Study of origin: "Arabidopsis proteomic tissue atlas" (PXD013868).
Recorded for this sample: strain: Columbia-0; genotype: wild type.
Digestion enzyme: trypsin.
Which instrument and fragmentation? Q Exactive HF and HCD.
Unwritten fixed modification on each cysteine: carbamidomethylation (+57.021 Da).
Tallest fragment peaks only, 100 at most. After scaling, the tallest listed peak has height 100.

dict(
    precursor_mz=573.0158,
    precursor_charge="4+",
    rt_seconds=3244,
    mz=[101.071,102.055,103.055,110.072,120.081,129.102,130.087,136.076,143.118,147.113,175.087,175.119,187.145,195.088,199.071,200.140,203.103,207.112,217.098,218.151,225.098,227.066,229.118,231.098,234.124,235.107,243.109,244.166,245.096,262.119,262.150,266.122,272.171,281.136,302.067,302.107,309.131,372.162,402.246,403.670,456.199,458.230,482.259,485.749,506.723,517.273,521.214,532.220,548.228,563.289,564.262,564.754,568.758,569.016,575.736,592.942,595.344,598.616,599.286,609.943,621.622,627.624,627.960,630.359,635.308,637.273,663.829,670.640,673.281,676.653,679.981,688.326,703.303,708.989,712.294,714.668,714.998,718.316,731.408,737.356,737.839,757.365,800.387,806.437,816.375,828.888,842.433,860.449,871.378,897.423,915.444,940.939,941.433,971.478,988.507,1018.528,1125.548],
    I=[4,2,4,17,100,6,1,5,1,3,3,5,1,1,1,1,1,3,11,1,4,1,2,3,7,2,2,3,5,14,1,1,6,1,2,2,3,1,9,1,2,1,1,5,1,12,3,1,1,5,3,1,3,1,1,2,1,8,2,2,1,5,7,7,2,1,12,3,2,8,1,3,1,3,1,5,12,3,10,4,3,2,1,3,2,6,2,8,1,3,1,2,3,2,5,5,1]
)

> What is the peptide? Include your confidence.
- FNFSHGSHSYHQETLDNLR | 99%

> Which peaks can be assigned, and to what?
120.08 = imm(F); 110.07 = imm(H); 262.12 = b2; 517.27 = y4; 715.00 = y18+++ iso1; 217.10 = internal-FS-H2O; 731.41 = y6; 402.25 = y3; 676.65 = y17+++; 860.45 = y7; 598.62 = y15+++; 627.96 = y16+++ iso1; 234.12 = a2; 630.36 = y5; 828.89 = y14++; 988.51 = y8; 245.10 = b2-NH3; 563.29 = y9++; 175.12 = y1; 485.75 = y8-H2O++; 714.67 = y18+++; 627.62 = y16+++; 136.08 = imm(Y); 101.07 = imm(Q); 225.10 = internal-SH; 897.42 = y15++; 568.76 = precursor-NH3++++; 207.11 = internal-FS-CO; 941.43 = y16++ iso1; 688.33 = y11++; 231.10 = internal-ET; 229.12 = internal-LD; 102.06 = imm(E); 673.28 = b6-NH3; 235.11 = internal-FS; 971.48 = y8-NH3; 940.94 = y16++; 842.43 = y7-H2O; 195.09 = internal-HG; 800.39 = y13++; 203.10 = internal-ET-CO
Probable second peptide in the scan: EDFGGGHPDPNLTYAK, charge 3, m/z 573.26; its peaks: 147.11 = y1; 218.15 = y2; 482.26 = y4; 595.34 = y5; 806.44 = y7; 1018.53 = y9